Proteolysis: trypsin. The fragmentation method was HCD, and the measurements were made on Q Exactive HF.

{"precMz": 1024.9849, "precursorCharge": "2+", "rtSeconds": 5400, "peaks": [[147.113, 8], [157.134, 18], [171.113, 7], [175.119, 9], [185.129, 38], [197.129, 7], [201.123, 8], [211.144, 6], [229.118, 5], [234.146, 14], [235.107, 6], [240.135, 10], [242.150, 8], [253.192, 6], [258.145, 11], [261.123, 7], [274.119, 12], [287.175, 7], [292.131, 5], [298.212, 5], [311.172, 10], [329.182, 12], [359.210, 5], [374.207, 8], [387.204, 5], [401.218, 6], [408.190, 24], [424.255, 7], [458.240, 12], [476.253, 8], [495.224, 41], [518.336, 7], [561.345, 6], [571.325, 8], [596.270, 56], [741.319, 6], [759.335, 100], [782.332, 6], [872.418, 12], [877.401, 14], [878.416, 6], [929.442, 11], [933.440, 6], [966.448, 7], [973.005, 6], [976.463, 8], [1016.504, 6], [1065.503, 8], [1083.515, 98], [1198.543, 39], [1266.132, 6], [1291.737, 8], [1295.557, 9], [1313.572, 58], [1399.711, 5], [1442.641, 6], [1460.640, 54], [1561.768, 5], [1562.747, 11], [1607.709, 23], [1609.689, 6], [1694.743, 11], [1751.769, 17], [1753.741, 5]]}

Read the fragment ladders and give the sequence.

The precursor ion (m/z 1024.9849, charge 2+) has a neutral mass of 2047.955 Da.

From a start of water plus a proton (19.018), the y ions read from the C-terminal end:
y1 147.113: +128.095 = K
y2 234.146: +87.033 = S
y? 408.190: +174.044 = an unassigned stretch
y? 495.224: +87.034 = S
y? 596.270: +101.046 = T
y? 759.335: +163.065 = Y
y? 872.418: +113.083 = L/I
y? 929.442: +57.024 = G
y? 1083.515: +154.073 = a gap, perhaps G + P
y? 1198.543: +115.028 = D
y? 1313.572: +115.029 = D
y? 1460.640: +147.068 = F
y? 1607.709: +147.069 = F
y? 1694.743: +87.034 = S
y? 1751.769: +57.026 = G
The last y ion falls 297.19 short of MH+, which corresponds to an unassigned stretch

b series, N-terminal end first, starting from the mass of a proton (1.007):
b2 185.129: +184.122 = a gap, perhaps A + L/I
b3 298.212: +113.083 = L/I
b? 966.448: +668.236 = an unassigned stretch

What the steps support is <184.122>LGSFFDD<154.073>GLYTS<174.044>SK; they leave the rest open. I and L are not distinguished.

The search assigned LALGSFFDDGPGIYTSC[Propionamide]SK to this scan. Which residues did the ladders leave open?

184.122 = LA (calculated 184.121)
154.073 = GP (calculated 154.074)
174.044 = C[Propionamide] (calculated 174.046)
Calculated mass 2047.956 Da; observed 2047.955 Da.

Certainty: strong
Peak labels: y1 147.113; y2 234.146; y3 408.190; y4 495.224; y5 596.270; y6 759.335; y7 872.418; y8 929.442; y10 1083.515; y11 1198.543; y12 1313.572; y13 1460.640; y14 1607.709; y15 1694.743; y16 1751.769; b2 185.129; b3 298.212; b9 966.448; y6-H2O 741.319; y10-H2O 1065.503; y12-H2O 1295.557; y13-H2O 1442.641; b5-H2O 424.255; b6-H2O 571.325; a2 157.134; internal LG 171.113; internal SF 235.107; internal LGS-H2O 240.135; internal ALG 242.150; internal LGS 258.145; internal GSF-H2O 274.119; internal GSF 292.131; internal ALGS 329.182